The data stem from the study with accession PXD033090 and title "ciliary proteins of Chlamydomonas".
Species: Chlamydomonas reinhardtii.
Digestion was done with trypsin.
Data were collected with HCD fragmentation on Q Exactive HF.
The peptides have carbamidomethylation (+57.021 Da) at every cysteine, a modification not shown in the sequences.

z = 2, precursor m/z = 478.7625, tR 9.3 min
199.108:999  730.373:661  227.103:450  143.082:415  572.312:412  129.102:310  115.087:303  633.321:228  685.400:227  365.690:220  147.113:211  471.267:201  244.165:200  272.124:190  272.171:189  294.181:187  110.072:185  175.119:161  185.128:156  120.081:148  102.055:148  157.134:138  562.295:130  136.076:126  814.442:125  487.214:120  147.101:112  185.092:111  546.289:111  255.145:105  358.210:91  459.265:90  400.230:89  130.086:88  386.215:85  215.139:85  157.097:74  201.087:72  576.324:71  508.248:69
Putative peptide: AAELTAQPR
ID confidence: confident
Chemical formula: C40H69N13O14
Calculated monoisotopic mass: 955.5087 Da
Bond coverage: 7 of 8
Protein: Elongation factor Tu, chloroplastic (CHLRE_12g516200v5, A8JHX9)
Location: 718-726
Organism: Chlamydomonas reinhardtii
Precursor neutral mass: 955.510 Da
Ions assigned:
  102.055 imm E
  115.087 a2
  143.082 b2
  175.119 y1
  255.145 y2-NH3
  272.124 b3
  272.171 y2
  400.230 y3
  471.267 y4
  572.312 y5
  685.400 y6
  814.442 y7